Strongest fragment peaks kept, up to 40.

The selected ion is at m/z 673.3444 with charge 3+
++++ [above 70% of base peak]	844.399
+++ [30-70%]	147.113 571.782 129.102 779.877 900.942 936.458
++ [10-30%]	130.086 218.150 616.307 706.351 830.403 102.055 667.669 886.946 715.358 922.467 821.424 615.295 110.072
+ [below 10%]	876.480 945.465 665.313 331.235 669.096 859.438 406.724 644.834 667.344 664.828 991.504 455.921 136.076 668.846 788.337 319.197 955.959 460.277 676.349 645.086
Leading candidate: RRQLEESQDSLSEELAK, 99%
PTMs: none; Formula: C82H140N26O33; Intensity explained: 74%; Bond coverage: 10 of 16; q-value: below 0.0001; Stretches of unproven order: R1-E6, S7-Q8
Annotated peaks:
102.055	immonium E
129.102	y1-H2O
130.086	y1-NH3
147.113	y1
218.150	y2
331.235	y3
406.724	b6²⁺
460.277	y4
571.782	b9²⁺
615.295	b10²⁺
667.344	prec-H2O³⁺
667.669	prec-NH3³⁺
676.349	y6
706.351	b12-H2O²⁺
715.358	b12²⁺
779.877	b13²⁺
844.399	b14²⁺
859.438	y8-NH3
900.942	b15²⁺
936.458	b16²⁺
991.504	y9

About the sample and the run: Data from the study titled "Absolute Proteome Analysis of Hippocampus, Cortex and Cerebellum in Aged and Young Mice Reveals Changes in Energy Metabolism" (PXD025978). The sample analysed here came from Mus musculus. Label-free total protein approach proteomics comparing young (1 month) and aged (22 month) mouse brains. Hippocampus, frontal cortex and cerebellum from five animals per age group were analysed to assess age-related changes in energy metabolism and neurotransmission proteins. Sample details: strain: C57BL/10J; extract: SDS lysate, MED FASP LysC and trypsin digest. The peptides come from proteins digested with trypsin. Instrument and fragmentation method: Q Exactive HF, HCD.